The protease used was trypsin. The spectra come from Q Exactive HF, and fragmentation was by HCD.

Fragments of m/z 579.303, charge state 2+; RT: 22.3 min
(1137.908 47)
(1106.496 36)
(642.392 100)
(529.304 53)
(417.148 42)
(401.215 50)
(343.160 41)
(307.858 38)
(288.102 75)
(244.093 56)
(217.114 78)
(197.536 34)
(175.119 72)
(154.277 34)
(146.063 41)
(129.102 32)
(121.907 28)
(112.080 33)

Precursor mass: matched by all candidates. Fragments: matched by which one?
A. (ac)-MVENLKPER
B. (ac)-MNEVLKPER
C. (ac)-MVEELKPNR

Candidate B. Per candidate, the matched b and y ions number 4 for A, 6 for B and 1 for C.

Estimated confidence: 99%
Annotation: 175.119 -> y1 +R, 401.215 -> y3 +PE, 529.304 -> y4 +K, 642.392 -> y5 +L, 288.102 -> b2 +(ac)-MN, 417.148 -> b3 +E, 146.063 -> a1, 244.093 -> internal NE, 343.160 -> internal NEV